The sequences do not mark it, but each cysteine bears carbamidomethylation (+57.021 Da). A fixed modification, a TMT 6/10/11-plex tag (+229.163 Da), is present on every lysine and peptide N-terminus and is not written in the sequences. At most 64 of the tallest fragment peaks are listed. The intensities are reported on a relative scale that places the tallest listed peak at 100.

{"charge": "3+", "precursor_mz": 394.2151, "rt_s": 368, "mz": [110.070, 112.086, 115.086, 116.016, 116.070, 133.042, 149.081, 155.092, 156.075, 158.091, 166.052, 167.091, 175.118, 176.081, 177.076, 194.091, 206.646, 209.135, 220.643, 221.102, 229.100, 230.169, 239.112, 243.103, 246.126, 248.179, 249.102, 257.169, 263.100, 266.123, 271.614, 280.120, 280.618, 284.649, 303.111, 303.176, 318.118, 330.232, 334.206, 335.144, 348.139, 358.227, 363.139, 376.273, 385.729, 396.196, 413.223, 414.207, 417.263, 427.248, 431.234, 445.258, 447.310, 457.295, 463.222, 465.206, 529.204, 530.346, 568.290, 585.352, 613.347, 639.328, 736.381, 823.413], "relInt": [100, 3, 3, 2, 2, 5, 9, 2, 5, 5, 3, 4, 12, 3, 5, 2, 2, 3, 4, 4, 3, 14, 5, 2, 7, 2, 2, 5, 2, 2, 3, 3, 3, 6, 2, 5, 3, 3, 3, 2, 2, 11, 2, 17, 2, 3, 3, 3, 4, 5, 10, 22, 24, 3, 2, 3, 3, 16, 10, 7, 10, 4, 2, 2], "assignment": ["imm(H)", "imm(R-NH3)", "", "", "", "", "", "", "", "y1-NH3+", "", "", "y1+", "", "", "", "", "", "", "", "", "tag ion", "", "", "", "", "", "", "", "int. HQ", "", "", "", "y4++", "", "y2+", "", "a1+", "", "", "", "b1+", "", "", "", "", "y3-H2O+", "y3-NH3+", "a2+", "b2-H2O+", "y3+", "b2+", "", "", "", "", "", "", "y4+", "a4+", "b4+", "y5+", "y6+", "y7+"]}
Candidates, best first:
1) QSPAHQQR: 99%
Precursor mass error: -6.5 ppm
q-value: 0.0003
Precursor neutral mass: 1179.623 Da

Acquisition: Protein cleavage by trypsin. Method used for fragmentation: HCD.